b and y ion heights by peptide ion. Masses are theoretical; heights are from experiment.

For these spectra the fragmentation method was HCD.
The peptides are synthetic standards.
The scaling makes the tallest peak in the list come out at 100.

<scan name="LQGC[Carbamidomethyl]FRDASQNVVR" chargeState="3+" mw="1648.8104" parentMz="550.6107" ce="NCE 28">
<data>
  <pt productMz="175.119" I="1" annotation="y1"/>
  <pt productMz="242.150" I="9" annotation="b2"/>
  <pt productMz="487.299" I="2" annotation="y4"/>
  <pt productMz="596.315" I="3" annotation="y10++"/>
  <pt productMz="676.330" I="3" annotation="y11++"/>
  <pt productMz="702.389" I="1" annotation="y6"/>
  <pt productMz="704.841" I="100" annotation="y12++"/>
  <pt productMz="768.870" I="24" annotation="y13++"/>
</data>
</scan>

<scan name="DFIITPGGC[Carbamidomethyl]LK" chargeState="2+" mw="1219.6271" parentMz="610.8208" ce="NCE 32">
<data>
  <pt productMz="147.113" I="1" annotation="y1"/>
  <pt productMz="260.197" I="1" annotation="y2"/>
  <pt productMz="263.103" I="78" annotation="b2"/>
  <pt productMz="316.165" I="6" annotation="y6++"/>
  <pt productMz="366.689" I="3" annotation="y7++"/>
  <pt productMz="376.187" I="34" annotation="b3"/>
  <pt productMz="420.228" I="3" annotation="y3"/>
  <pt productMz="477.249" I="7" annotation="y4"/>
  <pt productMz="489.271" I="4" annotation="b4"/>
  <pt productMz="534.270" I="9" annotation="y5"/>
  <pt productMz="590.318" I="3" annotation="b5"/>
  <pt productMz="631.323" I="100" annotation="y6"/>
  <pt productMz="732.371" I="64" annotation="y7"/>
  <pt productMz="845.455" I="48" annotation="y8"/>
  <pt productMz="958.539" I="10" annotation="y9"/>
</data>
</scan>

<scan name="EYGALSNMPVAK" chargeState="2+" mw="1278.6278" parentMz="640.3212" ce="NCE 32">
<data>
  <pt productMz="147.113" I="13" annotation="y1"/>
  <pt productMz="218.150" I="27" annotation="y2"/>
  <pt productMz="293.113" I="11" annotation="b2"/>
  <pt productMz="317.218" I="3" annotation="y3"/>
  <pt productMz="350.135" I="16" annotation="b3"/>
  <pt productMz="414.271" I="100" annotation="y4"/>
  <pt productMz="421.172" I="7" annotation="b4"/>
  <pt productMz="430.239" I="2" annotation="y8++"/>
  <pt productMz="534.256" I="1" annotation="b5"/>
  <pt productMz="545.312" I="16" annotation="y5"/>
  <pt productMz="659.354" I="21" annotation="y6"/>
  <pt productMz="746.387" I="92" annotation="y7"/>
  <pt productMz="859.471" I="49" annotation="y8"/>
  <pt productMz="930.508" I="9" annotation="y9"/>
  <pt productMz="987.529" I="44" annotation="y10"/>
</data>
</scan>

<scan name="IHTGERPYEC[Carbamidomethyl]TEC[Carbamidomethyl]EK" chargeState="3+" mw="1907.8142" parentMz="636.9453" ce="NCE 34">
<data>
  <pt productMz="147.113" I="38" annotation="y1"/>
  <pt productMz="251.150" I="87" annotation="b2"/>
  <pt productMz="276.155" I="11" annotation="y2"/>
  <pt productMz="352.198" I="5" annotation="b3"/>
  <pt productMz="436.186" I="29" annotation="y3"/>
  <pt productMz="565.229" I="8" annotation="y4"/>
  <pt productMz="608.236" I="4" annotation="y9++"/>
  <pt productMz="666.276" I="4" annotation="y5"/>
  <pt productMz="686.287" I="6" annotation="y10++"/>
  <pt productMz="779.319" I="30" annotation="y12++"/>
  <pt productMz="826.307" I="9" annotation="y6"/>
  <pt productMz="829.843" I="100" annotation="y13++"/>
  <pt productMz="898.372" I="7" annotation="y14++"/>
  <pt productMz="955.350" I="3" annotation="y7"/>
  <pt productMz="1215.466" I="9" annotation="y9"/>
</data>
</scan>

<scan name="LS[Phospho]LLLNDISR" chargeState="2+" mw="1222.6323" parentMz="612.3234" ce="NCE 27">
<data>
  <pt productMz="175.119" I="9" annotation="y1"/>
  <pt productMz="262.151" I="9" annotation="y2"/>
  <pt productMz="281.090" I="12" annotation="b2"/>
  <pt productMz="375.235" I="12" annotation="y3"/>
  <pt productMz="394.174" I="13" annotation="b3"/>
  <pt productMz="490.262" I="21" annotation="y4"/>
  <pt productMz="507.258" I="7" annotation="b4"/>
  <pt productMz="604.305" I="78" annotation="y5"/>
  <pt productMz="717.389" I="100" annotation="y6"/>
  <pt productMz="830.473" I="59" annotation="y7"/>
  <pt productMz="943.557" I="24" annotation="y8"/>
  <pt productMz="1110.555" I="6" annotation="y9"/>
</data>
</scan>

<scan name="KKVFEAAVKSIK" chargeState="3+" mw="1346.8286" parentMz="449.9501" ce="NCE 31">
<data>
  <pt productMz="129.102" I="100" annotation="b2++"/>
  <pt productMz="147.113" I="25" annotation="y1"/>
  <pt productMz="238.166" I="1" annotation="y4++"/>
  <pt productMz="257.197" I="5" annotation="b2"/>
  <pt productMz="260.197" I="3" annotation="y2"/>
  <pt productMz="287.700" I="6" annotation="y5++"/>
  <pt productMz="316.692" I="1" annotation="b5++"/>
  <pt productMz="323.218" I="9" annotation="y6++"/>
  <pt productMz="347.229" I="15" annotation="y3"/>
  <pt productMz="352.211" I="4" annotation="b6++"/>
  <pt productMz="356.266" I="3" annotation="b3"/>
  <pt productMz="358.737" I="17" annotation="y7++"/>
  <pt productMz="387.729" I="4" annotation="b7++"/>
  <pt productMz="423.258" I="4" annotation="y8++"/>
  <pt productMz="475.324" I="19" annotation="y4"/>
  <pt productMz="496.792" I="14" annotation="y9++"/>
  <pt productMz="501.311" I="2" annotation="b9++"/>
  <pt productMz="503.334" I="3" annotation="b4"/>
  <pt productMz="544.827" I="5" annotation="b10++"/>
  <pt productMz="546.327" I="18" annotation="y10++"/>
  <pt productMz="574.392" I="20" annotation="y5"/>
  <pt productMz="601.369" I="5" annotation="b11++"/>
  <pt productMz="610.374" I="31" annotation="y11++"/>
  <pt productMz="632.377" I="5" annotation="b5"/>
  <pt productMz="645.429" I="19" annotation="y6"/>
  <pt productMz="703.414" I="6" annotation="b6"/>
  <pt productMz="716.466" I="17" annotation="y7"/>
  <pt productMz="774.451" I="7" annotation="b7"/>
  <pt productMz="845.509" I="10" annotation="y8"/>
  <pt productMz="873.519" I="4" annotation="b8"/>
  <pt productMz="992.578" I="8" annotation="y9"/>
  <pt productMz="1091.646" I="2" annotation="y10"/>
</data>
</scan>

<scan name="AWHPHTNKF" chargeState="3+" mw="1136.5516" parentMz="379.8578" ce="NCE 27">
<data>
  <pt productMz="166.086" I="35" annotation="y1"/>
  <pt productMz="258.124" I="27" annotation="b2"/>
  <pt productMz="294.181" I="17" annotation="y2"/>
  <pt productMz="315.151" I="10" annotation="b5++"/>
  <pt productMz="372.195" I="79" annotation="y6++"/>
  <pt productMz="395.183" I="26" annotation="b3"/>
  <pt productMz="408.224" I="12" annotation="y3"/>
  <pt productMz="440.725" I="64" annotation="y7++"/>
  <pt productMz="509.272" I="24" annotation="y4"/>
  <pt productMz="533.765" I="22" annotation="y8++"/>
  <pt productMz="646.331" I="31" annotation="y5"/>
  <pt productMz="743.383" I="100" annotation="y6"/>
</data>
</scan>

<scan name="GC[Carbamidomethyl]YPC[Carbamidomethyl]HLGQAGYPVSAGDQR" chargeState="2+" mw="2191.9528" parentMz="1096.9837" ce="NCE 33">
<data>
  <pt productMz="175.119" I="6" annotation="y1"/>
  <pt productMz="218.059" I="17" annotation="b2"/>
  <pt productMz="303.178" I="100" annotation="y2"/>
  <pt productMz="546.263" I="6" annotation="y5"/>
  <pt productMz="633.295" I="20" annotation="y6"/>
  <pt productMz="775.265" I="18" annotation="b6"/>
  <pt productMz="778.384" I="20" annotation="y15++"/>
  <pt productMz="829.416" I="61" annotation="y8"/>
  <pt productMz="888.349" I="31" annotation="b7"/>
  <pt productMz="906.926" I="70" annotation="y17++"/>
  <pt productMz="945.371" I="8" annotation="b8"/>
  <pt productMz="988.458" I="8" annotation="y18++"/>
  <pt productMz="992.480" I="8" annotation="y9"/>
  <pt productMz="1049.501" I="30" annotation="y10"/>
  <pt productMz="1073.429" I="9" annotation="b9"/>
  <pt productMz="1120.538" I="24" annotation="y11"/>
  <pt productMz="1144.466" I="7" annotation="b10"/>
  <pt productMz="1305.618" I="67" annotation="y13"/>
  <pt productMz="1364.551" I="21" annotation="b12"/>
  <pt productMz="1418.702" I="22" annotation="y14"/>
</data>
</scan>

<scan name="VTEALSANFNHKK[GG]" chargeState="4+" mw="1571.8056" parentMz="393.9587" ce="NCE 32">
<data>
  <pt productMz="131.081" I="45" annotation="y1++"/>
  <pt productMz="201.123" I="100" annotation="b2"/>
  <pt productMz="261.156" I="22" annotation="y1"/>
  <pt productMz="320.680" I="9" annotation="y4++"/>
  <pt productMz="330.166" I="45" annotation="b3"/>
  <pt productMz="389.251" I="56" annotation="y2"/>
  <pt productMz="401.203" I="35" annotation="b4"/>
  <pt productMz="451.236" I="32" annotation="y6++"/>
  <pt productMz="486.754" I="33" annotation="y7++"/>
  <pt productMz="526.310" I="43" annotation="y3"/>
  <pt productMz="530.270" I="42" annotation="y8++"/>
  <pt productMz="640.353" I="43" annotation="y4"/>
  <pt productMz="787.421" I="36" annotation="y5"/>
  <pt productMz="901.464" I="35" annotation="y6"/>
</data>
</scan>

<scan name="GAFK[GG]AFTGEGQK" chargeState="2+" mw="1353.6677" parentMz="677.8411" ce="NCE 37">
<data>
  <pt productMz="129.066" I="4" annotation="b2"/>
  <pt productMz="147.113" I="16" annotation="y1"/>
  <pt productMz="275.171" I="6" annotation="y2"/>
  <pt productMz="276.134" I="6" annotation="b3"/>
  <pt productMz="332.193" I="41" annotation="y3"/>
  <pt productMz="518.257" I="43" annotation="y5"/>
  <pt productMz="540.278" I="4" annotation="y9++"/>
  <pt productMz="589.309" I="4" annotation="b5"/>
  <pt productMz="613.812" I="3" annotation="y10++"/>
  <pt productMz="619.305" I="44" annotation="y6"/>
  <pt productMz="766.373" I="56" annotation="y7"/>
  <pt productMz="837.410" I="100" annotation="y8"/>
  <pt productMz="1079.548" I="14" annotation="y9"/>
  <pt productMz="1226.616" I="2" annotation="y10"/>
</data>
</scan>

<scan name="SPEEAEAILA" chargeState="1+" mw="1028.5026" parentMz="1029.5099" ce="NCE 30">
<data>
  <pt productMz="185.092" I="9" annotation="b2"/>
  <pt productMz="203.139" I="2" annotation="y2"/>
  <pt productMz="314.135" I="20" annotation="b3"/>
  <pt productMz="443.177" I="37" annotation="b4"/>
  <pt productMz="514.214" I="38" annotation="b5"/>
  <pt productMz="643.257" I="51" annotation="b6"/>
  <pt productMz="714.294" I="100" annotation="b7"/>
  <pt productMz="827.378" I="33" annotation="b8"/>
  <pt productMz="940.462" I="5" annotation="b9"/>
</data>
</scan>

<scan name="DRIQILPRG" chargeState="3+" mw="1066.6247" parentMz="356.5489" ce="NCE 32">
<data>
  <pt productMz="165.100" I="2" annotation="y3++"/>
  <pt productMz="232.140" I="5" annotation="y2"/>
  <pt productMz="272.135" I="12" annotation="b2"/>
  <pt productMz="329.193" I="100" annotation="y3"/>
  <pt productMz="385.219" I="20" annotation="b3"/>
  <pt productMz="442.277" I="33" annotation="y4"/>
  <pt productMz="513.278" I="39" annotation="b4"/>
  <pt productMz="555.361" I="11" annotation="y5"/>
  <pt productMz="626.362" I="31" annotation="b5"/>
  <pt productMz="683.420" I="11" annotation="y6"/>
</data>
</scan>